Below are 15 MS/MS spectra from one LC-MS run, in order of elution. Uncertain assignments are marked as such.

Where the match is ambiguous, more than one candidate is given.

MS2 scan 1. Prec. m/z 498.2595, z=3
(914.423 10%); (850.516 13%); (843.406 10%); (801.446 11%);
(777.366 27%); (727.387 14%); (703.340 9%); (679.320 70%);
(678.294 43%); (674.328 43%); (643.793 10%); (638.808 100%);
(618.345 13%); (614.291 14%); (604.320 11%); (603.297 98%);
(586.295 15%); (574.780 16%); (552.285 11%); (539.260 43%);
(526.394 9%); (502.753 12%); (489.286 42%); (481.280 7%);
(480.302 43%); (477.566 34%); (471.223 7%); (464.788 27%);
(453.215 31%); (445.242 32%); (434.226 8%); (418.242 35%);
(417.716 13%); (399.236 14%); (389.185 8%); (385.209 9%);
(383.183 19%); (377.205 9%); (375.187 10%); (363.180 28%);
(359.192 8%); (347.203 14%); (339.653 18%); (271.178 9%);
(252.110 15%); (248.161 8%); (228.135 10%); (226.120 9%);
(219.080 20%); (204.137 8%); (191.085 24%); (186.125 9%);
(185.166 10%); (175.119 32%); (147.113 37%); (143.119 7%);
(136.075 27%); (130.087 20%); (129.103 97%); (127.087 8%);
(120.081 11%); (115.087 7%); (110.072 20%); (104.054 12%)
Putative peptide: NHTATH(+15.99)VINAAATR [0.70]
Precursor neutral mass: 1491.757 Da
Peak identities: 110.07 (H immonium); 175.12 (y1); 252.11 (b2); 339.65 (b6++); 347.20 (y3); 389.19 (b7++); 399.24 (y8-H2O++); 418.24 (y4); 489.29 (y5); 502.75 (b9++); 586.30 (y6-NH3); 678.29 (b6); 777.37 (b7)

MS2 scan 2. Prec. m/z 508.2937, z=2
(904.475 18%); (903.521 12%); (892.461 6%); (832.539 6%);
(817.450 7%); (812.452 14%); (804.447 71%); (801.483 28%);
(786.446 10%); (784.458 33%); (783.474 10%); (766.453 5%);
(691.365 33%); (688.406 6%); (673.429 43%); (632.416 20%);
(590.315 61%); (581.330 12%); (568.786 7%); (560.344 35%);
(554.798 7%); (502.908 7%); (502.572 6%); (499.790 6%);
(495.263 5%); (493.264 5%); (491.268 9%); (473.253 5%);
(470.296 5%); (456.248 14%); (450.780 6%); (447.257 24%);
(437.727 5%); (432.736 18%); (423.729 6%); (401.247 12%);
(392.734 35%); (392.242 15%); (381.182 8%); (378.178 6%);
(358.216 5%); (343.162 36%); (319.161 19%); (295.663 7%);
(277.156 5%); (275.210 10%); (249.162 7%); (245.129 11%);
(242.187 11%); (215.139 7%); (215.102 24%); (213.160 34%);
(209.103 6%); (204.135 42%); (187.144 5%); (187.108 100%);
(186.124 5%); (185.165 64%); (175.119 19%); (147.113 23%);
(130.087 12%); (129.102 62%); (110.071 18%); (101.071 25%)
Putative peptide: DVQLLKDGK [0.99]
Calculated mass: 1014.5710 Da
Taxon: Methanococcus maripaludis
Precursor neutral mass: 1014.573 Da
Peak identities: 101.07 (Q immonium); 129.10 (y1-H2O); 130.09 (y1-NH3); 147.11 (y1); 186.12 (y2-H2O); 187.11 (a2); 204.14 (y2); 215.10 (b2); 242.19 (int. LK); 319.16 (y3); 343.16 (b3); 392.24 (y7-H2O++); 392.73 (y7-NH3++); 401.25 (y7++); 447.26 (y4); 450.78 (y8++); 456.25 (b4); 470.30 (int. LLKD); 560.34 (y5); 673.43 (y6); 783.47 (y7-H2O); 784.46 (y7-NH3); 801.48 (y7); 812.45 (b7)

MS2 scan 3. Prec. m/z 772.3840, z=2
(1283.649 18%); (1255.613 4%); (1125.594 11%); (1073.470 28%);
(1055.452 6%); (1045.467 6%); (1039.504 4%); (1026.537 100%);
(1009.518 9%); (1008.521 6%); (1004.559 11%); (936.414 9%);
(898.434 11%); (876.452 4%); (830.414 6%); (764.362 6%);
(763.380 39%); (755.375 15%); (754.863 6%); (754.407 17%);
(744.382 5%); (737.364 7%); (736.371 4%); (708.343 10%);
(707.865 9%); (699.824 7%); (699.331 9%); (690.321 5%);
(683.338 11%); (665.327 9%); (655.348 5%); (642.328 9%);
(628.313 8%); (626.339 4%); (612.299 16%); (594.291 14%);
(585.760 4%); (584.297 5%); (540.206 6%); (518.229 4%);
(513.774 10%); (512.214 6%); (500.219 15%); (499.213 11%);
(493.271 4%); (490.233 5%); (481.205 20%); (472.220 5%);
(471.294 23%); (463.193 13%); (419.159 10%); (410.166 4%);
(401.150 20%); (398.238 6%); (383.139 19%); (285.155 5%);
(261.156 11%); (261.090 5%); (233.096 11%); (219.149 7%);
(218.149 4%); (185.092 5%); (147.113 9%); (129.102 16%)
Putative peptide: EMGTVPVAEHPLNK and a sodium ion in place of a proton (+21.982 Da), position not fixed by the fragments [0.90]
Taxon: Methanococcus maripaludis
Precursor neutral mass: 1542.753 Da
Peak identities: 129.10 (y1-H2O); 147.11 (y1); 233.10 (a2); 261.09 (b2); 261.16 (y2); 401.15 (b4-H2O); 419.16 (b4); 471.29 (y4); 490.23 (a5); 500.22 (b5-H2O); 513.77 (y9++); 518.23 (b5); 585.76 (b11++); 690.32 (b13-H2O++); 699.33 (b13++); 707.87 (y13++); 763.38 (precursor-H2O++); 830.41 (y7); 936.41 (b9); 1008.52 (y9-H2O); 1009.52 (y9-NH3); 1026.54 (y9); 1055.45 (b10-H2O); 1073.47 (b10); 1125.59 (y10)

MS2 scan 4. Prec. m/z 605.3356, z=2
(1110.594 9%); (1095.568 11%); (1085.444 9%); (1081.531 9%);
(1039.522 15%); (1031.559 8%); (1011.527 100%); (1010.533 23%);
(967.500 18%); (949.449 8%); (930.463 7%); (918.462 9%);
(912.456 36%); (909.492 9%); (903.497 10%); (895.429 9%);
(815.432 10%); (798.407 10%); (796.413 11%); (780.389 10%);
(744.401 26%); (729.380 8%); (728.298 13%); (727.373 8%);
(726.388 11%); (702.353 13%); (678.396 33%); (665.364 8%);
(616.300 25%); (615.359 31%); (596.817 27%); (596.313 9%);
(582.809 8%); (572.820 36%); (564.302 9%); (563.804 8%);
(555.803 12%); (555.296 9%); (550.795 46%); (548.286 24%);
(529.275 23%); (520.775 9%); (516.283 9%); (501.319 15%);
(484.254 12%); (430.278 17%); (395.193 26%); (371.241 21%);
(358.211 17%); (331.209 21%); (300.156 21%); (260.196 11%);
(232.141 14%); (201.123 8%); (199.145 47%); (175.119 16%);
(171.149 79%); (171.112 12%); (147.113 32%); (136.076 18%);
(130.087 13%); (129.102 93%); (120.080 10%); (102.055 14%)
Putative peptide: VVVN(-17.03)AENAVVGR [0.75]
Precursor neutral mass: 1208.657 Da
Peak identities: 102.06 (E immonium); 171.11 (int. AV); 171.15 (a2); 175.12 (y1); 199.15 (b2); 232.14 (y2); 331.21 (y3); 430.28 (y4); 501.32 (y5); 555.80 (y11++); 596.82 (precursor-NH3++); 615.36 (y6); 726.39 (y7-H2O); 727.37 (y7-NH3); 744.40 (y7); 780.39 (b8); 798.41 (y8-NH3); 815.43 (y8); 895.43 (y9-NH3); 912.46 (y9); 1011.53 (y10); 1110.59 (y11)

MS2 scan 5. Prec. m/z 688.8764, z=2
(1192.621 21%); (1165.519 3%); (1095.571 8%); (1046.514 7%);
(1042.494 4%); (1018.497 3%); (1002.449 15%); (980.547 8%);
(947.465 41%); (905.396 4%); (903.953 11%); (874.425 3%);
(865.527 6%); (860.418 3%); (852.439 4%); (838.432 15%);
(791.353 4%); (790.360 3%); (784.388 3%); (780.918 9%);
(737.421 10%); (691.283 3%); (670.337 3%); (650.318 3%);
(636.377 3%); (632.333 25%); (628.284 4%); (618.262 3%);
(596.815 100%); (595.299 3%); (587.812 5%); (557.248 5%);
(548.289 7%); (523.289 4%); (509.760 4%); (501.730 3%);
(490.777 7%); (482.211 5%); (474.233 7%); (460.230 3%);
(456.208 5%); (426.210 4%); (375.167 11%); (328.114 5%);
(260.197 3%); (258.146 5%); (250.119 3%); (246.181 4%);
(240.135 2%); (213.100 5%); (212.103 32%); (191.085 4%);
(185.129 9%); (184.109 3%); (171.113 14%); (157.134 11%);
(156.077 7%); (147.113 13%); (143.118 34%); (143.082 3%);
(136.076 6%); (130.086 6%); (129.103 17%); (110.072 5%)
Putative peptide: IAPDDKTINYVK [0.99]
Calculated mass: 1375.7347 Da
Taxon: Methanococcus maripaludis
Precursor neutral mass: 1375.738 Da
Peak identities: 129.10 (y1-H2O); 130.09 (y1-NH3); 136.08 (Y immonium); 147.11 (y1); 157.13 (a2); 185.13 (b2); 246.18 (y2); 328.11 (int. PDD); 456.21 (int. PDDK); 490.78 (y8++); 523.29 (y4); 548.29 (y9++); 587.81 (y10-H2O++); 596.82 (y10++); 632.33 (y11++); 636.38 (y5); 737.42 (y6); 980.55 (y8); 1095.57 (y9); 1192.62 (y10)

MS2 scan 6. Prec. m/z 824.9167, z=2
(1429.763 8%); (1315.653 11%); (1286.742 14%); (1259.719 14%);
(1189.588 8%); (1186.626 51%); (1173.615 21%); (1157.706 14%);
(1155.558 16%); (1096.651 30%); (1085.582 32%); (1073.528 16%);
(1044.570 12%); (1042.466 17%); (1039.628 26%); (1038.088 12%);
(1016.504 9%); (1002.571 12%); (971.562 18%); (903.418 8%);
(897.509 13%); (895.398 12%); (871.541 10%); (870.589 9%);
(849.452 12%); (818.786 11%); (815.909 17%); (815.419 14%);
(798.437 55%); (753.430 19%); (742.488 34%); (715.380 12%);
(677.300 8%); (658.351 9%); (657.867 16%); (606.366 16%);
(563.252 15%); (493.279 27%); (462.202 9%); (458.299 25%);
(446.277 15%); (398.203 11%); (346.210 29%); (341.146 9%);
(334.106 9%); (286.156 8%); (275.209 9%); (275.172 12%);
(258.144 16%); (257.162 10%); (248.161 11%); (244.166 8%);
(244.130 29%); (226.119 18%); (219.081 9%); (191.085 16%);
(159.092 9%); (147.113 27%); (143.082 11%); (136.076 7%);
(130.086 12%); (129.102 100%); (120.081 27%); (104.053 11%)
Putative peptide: SMDKTNFAFLFAQK selected as M+1 [0.99]
Calculated mass: 1646.8127 Da
Taxon: Methanococcus maripaludis
Precursor neutral mass: 1647.819 Da (M+1 peak)
Peak identities: 104.05 (M immonium); 120.08 (F immonium); 129.10 (y1-H2O); 130.09 (y1-NH3); 147.11 (y1); 191.09 (a2); 219.08 (b2); 244.13 (int. DK); 257.16 (y2-H2O); 258.14 (y2-NH3); 275.17 (y2); 334.11 (b3); 346.21 (y3); 462.20 (b4); 493.28 (y4); 563.25 (b5); 606.37 (y5); 657.87 (y11++); 677.30 (b6); 715.38 (y12++); 753.43 (y6); 815.42 (precursor-H2O++); 815.91 (precursor-NH3++); 895.40 (b8); 1042.47 (b9); 1085.58 (y9); 1155.56 (b10); 1186.63 (y10); 1429.76 (y12)

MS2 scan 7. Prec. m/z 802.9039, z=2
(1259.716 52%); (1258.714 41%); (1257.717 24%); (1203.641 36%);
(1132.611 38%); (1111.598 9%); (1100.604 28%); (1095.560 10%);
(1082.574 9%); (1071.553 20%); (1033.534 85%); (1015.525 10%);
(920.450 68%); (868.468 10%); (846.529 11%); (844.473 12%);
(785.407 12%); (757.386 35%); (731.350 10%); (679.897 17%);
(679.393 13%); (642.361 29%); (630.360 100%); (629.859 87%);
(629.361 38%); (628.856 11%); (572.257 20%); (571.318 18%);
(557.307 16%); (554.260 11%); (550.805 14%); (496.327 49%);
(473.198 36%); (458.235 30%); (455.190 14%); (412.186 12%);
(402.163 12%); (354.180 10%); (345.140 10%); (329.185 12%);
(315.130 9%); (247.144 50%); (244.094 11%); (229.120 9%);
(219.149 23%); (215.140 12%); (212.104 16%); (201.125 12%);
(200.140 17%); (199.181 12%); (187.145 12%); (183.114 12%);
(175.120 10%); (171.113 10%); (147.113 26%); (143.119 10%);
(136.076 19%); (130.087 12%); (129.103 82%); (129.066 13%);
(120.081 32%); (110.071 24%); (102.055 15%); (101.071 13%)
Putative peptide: GADSAAVIYDAISH(+15.99)AK [0.75]
Precursor neutral mass: 1603.793 Da
Peak identities: 101.07 (a2); 110.07 (H immonium); 129.07 (b2); 129.10 (y1-H2O); 130.09 (y1-NH3); 136.08 (Y immonium); 147.11 (y1); 200.14 (y2-H2O); 201.13 (y2-NH3); 244.09 (b3); 329.19 (int. SAAV); 345.14 (int. ADSA); 354.18 (y3-NH3); 402.16 (b5); 455.19 (b6-H2O); 458.24 (y4); 473.20 (b6); 554.26 (b7-H2O); 571.32 (y5); 642.36 (y6); 757.39 (y7); 920.45 (y8); 1015.53 (y9-H2O); 1033.53 (y9); 1132.61 (y10); 1203.64 (y11)

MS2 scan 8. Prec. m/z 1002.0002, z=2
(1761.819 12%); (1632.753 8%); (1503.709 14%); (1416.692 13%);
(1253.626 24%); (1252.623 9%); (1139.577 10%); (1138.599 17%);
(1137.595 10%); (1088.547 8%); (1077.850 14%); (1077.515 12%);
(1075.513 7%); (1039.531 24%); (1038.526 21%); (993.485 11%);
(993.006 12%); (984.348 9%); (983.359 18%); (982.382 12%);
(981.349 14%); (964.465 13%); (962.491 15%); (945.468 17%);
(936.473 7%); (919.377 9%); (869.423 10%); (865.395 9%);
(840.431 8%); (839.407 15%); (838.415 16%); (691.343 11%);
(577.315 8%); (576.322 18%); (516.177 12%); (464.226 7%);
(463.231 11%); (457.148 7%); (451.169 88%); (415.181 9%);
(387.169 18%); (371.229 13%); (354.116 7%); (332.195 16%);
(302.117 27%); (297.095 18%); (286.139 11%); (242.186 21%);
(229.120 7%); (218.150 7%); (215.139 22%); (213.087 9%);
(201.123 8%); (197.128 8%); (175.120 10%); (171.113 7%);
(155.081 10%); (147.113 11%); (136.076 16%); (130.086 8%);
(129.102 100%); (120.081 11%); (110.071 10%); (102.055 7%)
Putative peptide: LKEESYDVSIFDLMNAK selected as M+1 [0.99]
Calculated mass: 2000.9765 Da
Taxon: Methanococcus maripaludis
Precursor neutral mass: 2001.986 Da (M+1 peak)
Peak identities: 102.06 (E immonium); 120.08 (F immonium); 129.10 (y1-H2O); 130.09 (y1-NH3); 136.08 (Y immonium); 147.11 (y1); 201.12 (y2-NH3); 218.15 (y2); 242.19 (b2); 332.20 (y3); 371.23 (b3); 463.23 (y4); 576.32 (y5); 691.34 (y6); 838.42 (y7); 865.40 (b7); 936.47 (a8); 964.47 (b8); 1038.53 (y9); 1039.53 (y9 isotope); 1137.60 (y10); 1138.60 (y10 isotope); 1252.62 (y11); 1253.63 (y11 isotope)

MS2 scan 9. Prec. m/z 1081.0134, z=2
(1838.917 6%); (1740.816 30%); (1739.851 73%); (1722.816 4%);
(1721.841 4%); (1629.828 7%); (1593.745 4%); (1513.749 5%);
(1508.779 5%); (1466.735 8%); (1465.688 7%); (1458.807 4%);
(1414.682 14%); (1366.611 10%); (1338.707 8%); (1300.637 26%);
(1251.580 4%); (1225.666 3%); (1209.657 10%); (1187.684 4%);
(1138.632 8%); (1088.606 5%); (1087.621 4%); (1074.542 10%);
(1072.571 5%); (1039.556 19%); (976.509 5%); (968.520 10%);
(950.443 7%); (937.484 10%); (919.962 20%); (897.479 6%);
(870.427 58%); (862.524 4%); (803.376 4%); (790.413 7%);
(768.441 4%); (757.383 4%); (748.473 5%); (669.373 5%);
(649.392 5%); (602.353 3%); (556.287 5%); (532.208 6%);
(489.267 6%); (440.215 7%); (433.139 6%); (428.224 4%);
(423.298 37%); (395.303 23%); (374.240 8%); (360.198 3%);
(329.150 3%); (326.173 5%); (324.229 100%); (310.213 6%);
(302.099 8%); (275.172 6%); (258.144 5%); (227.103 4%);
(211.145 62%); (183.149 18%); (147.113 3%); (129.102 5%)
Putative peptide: ADDMVYQEAVAAEVIQVN(-17.03)GR [0.35]
Precursor neutral mass: 2160.012 Da
Peak identities: 302.10 (b3); 428.22 (y4); 433.14 (b4); 532.21 (b5); 556.29 (y5); 669.37 (y6); 768.44 (y7); 897.48 (y8); 968.52 (y9); 1039.56 (y10); 1138.63 (y11); 1209.66 (y12); 1338.71 (y13); 1629.83 (y15)

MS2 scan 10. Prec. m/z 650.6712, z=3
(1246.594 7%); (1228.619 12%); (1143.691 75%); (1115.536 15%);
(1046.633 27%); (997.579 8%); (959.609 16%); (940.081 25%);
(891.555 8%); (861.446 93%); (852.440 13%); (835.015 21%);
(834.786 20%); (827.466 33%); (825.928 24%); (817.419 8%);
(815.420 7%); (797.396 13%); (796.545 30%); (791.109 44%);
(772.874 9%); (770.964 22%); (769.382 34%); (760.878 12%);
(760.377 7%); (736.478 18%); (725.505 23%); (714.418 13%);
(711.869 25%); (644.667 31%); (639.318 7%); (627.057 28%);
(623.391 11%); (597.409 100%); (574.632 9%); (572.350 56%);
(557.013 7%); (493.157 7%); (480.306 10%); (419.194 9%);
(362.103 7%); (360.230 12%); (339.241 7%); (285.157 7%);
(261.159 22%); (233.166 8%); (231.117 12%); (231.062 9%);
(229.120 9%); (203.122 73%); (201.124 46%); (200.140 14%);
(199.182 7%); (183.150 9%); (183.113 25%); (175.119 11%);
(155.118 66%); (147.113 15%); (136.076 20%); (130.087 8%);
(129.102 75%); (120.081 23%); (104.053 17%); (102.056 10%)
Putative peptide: not identified
Precursor neutral mass: 1948.992 Da

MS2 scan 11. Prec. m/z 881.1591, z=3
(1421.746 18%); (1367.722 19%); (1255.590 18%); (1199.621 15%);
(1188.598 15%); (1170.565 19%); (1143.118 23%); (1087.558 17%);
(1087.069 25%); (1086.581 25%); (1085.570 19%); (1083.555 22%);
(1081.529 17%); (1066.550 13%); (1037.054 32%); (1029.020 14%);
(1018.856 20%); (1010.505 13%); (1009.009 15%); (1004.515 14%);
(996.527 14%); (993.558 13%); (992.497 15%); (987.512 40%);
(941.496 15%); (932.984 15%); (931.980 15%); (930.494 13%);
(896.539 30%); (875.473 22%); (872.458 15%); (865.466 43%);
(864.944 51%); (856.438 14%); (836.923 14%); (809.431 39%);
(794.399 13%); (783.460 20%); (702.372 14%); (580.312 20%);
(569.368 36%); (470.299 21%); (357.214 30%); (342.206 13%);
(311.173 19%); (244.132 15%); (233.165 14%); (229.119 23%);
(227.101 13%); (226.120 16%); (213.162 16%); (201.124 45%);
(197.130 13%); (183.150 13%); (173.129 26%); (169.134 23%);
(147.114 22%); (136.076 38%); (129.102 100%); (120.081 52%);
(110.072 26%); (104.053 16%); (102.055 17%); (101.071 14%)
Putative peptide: KDILVVDLQPVEDEINKLAQYAK [0.75]
Precursor neutral mass: 2640.455 Da
Peak identities: 101.07 (Q immonium); 102.06 (E immonium); 129.10 (y1-H2O); 136.08 (Y immonium); 147.11 (y1); 201.12 (y2-NH3); 226.12 (b2-H2O); 227.10 (b2-NH3); 244.13 (b2); 342.21 (int. DIL); 357.21 (b3); 470.30 (b4); 569.37 (b5); 580.31 (y5); 702.37 (y12-H2O++); 783.46 (b7); 809.43 (y14++); 864.94 (y15-NH3++); 875.47 (precursor-NH3+++); 896.54 (b8); 987.51 (y17++); 1037.05 (y18++); 1086.58 (y19++); 1143.12 (y20++); 1421.75 (y12)

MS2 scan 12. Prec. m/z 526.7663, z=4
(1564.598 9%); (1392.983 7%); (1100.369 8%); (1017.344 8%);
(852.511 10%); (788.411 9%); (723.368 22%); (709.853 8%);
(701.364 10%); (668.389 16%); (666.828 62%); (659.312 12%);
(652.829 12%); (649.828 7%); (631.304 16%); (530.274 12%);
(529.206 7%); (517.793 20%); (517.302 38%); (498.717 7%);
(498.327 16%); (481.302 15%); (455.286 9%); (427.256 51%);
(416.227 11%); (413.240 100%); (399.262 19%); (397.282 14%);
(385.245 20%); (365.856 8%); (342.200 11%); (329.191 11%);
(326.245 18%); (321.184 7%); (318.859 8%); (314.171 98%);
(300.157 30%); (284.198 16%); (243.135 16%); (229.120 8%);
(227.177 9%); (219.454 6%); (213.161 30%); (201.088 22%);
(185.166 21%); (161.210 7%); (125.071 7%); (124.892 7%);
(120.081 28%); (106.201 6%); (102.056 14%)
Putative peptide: TKENPVQVLVDALENSGPR plus a calcium ion in place of two protons (+37.947 Da), site not determined [0.40]
Precursor neutral mass: 2103.036 Da
Peak identities: 102.06 (E immonium); 329.19 (y3); 416.23 (y4); 530.27 (y5); 631.30 (b11++); 659.31 (y6); 666.83 (b12++); 723.37 (b13++)

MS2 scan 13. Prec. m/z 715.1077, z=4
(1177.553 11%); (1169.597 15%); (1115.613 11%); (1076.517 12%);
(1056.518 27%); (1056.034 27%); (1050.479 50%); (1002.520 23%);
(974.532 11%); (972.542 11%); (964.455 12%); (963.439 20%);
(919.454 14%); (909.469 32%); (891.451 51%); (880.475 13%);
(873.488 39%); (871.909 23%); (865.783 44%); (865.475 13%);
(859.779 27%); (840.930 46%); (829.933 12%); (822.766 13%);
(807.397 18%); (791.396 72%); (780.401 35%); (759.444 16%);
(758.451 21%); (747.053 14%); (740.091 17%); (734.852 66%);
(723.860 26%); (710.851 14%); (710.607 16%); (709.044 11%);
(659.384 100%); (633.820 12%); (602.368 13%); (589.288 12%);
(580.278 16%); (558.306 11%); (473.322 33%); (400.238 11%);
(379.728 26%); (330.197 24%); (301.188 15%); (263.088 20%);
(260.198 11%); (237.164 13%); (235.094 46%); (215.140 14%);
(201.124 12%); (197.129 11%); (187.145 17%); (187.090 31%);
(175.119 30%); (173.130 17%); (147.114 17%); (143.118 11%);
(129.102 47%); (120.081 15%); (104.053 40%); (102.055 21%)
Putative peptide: MMENLKSEITVLSDELEDVGEGLKR and a sodium ion in place of a proton (+21.982 Da), position not fixed by the fragments [0.90]
Taxon: Methanococcus maripaludis
Precursor neutral mass: 2856.402 Da
Peak identities: 102.06 (E immonium); 104.05 (M immonium); 173.13 (int. TV-CO); 175.12 (y1); 187.15 (int. IT-CO); 197.13 (int. IT-H2O); 201.12 (int. TV); 215.14 (int. IT); 235.09 (a2); 237.16 (y4++); 263.09 (b2); 330.20 (y6++); 379.73 (y7++); 473.32 (y4); 558.31 (y10++); 580.28 (b10-H2O++); 589.29 (b10++); 602.37 (y5); 633.82 (y11++); 659.38 (y6); 710.61 (precursor-H2O++++); 710.85 (precursor-NH3++++); 734.85 (y13++); 747.05 (y20+++); 758.45 (y7); 791.40 (y14++); 822.77 (y22+++); 840.93 (y15++); 865.78 (y23+++); 871.91 (b15++); 873.49 (y8); 891.45 (y16++); 909.47 (y24+++); 919.45 (b16-H2O++); 963.44 (b8); 1002.52 (y9); 1050.48 (b18++); 1056.03 (y19++); 1076.52 (b9); 1115.61 (y10); 1177.55 (b10)

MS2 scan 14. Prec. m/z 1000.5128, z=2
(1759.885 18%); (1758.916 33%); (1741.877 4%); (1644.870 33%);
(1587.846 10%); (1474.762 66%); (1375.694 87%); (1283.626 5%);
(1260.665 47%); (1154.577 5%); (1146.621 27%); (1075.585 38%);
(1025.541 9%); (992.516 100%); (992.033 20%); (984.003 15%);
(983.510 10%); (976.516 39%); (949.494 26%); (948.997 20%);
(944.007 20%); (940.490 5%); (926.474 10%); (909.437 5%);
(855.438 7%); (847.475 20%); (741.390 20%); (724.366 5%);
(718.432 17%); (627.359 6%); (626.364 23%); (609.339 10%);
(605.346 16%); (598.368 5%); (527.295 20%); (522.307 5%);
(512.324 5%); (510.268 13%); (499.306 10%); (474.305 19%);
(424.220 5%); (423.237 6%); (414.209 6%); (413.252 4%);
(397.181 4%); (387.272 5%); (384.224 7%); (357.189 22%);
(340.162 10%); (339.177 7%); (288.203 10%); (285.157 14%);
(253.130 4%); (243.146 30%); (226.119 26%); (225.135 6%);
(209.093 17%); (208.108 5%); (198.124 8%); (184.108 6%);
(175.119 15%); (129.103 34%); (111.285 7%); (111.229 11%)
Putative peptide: unidentified
Precursor neutral mass: 1999.011 Da

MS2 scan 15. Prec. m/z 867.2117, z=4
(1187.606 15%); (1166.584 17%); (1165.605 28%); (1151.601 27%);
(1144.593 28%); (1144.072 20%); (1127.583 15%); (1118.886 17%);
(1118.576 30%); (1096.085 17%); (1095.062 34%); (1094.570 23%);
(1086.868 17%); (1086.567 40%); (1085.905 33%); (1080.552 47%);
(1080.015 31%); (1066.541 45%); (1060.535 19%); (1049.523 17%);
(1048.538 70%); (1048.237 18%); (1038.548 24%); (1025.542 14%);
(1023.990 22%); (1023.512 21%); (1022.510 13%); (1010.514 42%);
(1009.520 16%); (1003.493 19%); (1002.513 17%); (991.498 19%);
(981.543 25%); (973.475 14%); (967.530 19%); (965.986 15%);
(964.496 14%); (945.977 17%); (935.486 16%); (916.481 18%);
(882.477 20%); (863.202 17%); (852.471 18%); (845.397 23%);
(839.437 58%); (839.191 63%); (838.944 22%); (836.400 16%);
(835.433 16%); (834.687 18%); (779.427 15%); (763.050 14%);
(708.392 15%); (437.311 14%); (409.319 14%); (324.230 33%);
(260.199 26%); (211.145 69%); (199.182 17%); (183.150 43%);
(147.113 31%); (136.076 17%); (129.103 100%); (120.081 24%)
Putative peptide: IPLLGQEMVVVKLDTDDDLAIVGTEAYEGVIK plus a sodium ion in place of a proton (+21.982 Da), site not determined [0.90]
Taxon: Methanococcus maripaludis
Precursor neutral mass: 3464.818 Da
Peak identities: 129.10 (y1-H2O); 136.08 (Y immonium); 147.11 (y1); 183.15 (a2); 211.15 (b2); 260.20 (y2); 324.23 (b3); 409.32 (a4); 437.31 (b4); 708.39 (y6); 763.05 (y21+++); 779.43 (y7); 882.48 (b8); 965.99 (y18++); 981.54 (b9); 991.50 (y27+++); 1002.51 (b18++); 1009.52 (y9); 1010.51 (y28+++); 1048.54 (y10-H2O); 1049.52 (y10-NH3); 1066.54 (y10); 1080.02 (y20++); 1085.91 (y30+++); 1094.57 (b20++); 1144.07 (y21++); 1165.61 (y11)

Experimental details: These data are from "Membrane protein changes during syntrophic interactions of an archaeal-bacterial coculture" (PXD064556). The study's record names Nitratidesulfovibrio vulgaris str. Hildenborough and Methanococcus maripaludis S2. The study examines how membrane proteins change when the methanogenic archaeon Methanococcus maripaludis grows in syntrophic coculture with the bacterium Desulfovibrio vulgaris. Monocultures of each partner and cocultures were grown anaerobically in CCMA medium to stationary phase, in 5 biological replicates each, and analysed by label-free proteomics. The sample: treatment: monoculture; material: whole cells; medium: CCMA medium, anaerobic, 37 °C; time: stationary phase. Protease for the digest: trypsin. Instrument used: Orbitrap Exploris 480. Fragmentation used: HCD.